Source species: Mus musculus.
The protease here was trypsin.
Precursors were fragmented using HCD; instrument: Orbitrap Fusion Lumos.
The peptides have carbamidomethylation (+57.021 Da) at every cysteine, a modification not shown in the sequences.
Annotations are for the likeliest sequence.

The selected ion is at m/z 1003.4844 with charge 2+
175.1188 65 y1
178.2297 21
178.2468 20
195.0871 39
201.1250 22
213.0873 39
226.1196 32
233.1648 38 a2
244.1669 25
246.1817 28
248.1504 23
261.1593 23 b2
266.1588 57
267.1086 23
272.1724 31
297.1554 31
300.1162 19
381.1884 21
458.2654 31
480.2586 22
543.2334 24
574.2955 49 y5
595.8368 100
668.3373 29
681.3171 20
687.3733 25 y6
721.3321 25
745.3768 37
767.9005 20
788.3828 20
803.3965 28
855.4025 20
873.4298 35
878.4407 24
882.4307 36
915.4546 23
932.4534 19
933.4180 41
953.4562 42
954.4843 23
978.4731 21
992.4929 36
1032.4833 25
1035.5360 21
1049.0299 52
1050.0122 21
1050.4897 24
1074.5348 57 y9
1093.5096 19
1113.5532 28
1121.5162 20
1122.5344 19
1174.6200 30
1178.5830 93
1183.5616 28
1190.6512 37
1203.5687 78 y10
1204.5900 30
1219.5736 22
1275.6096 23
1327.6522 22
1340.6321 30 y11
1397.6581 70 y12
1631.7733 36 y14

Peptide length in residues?
It has 17 residues.

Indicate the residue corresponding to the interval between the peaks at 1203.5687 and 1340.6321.
Delta = 137.0634; match: histidine (H) (residue mass 137.0589).

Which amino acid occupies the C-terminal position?
Arginine, written R.

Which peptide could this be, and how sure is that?
FINSFGHENSWIGLNDR
Certainty: high, 99%
Not ruled out: -

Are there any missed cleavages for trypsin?
No missed cleavages.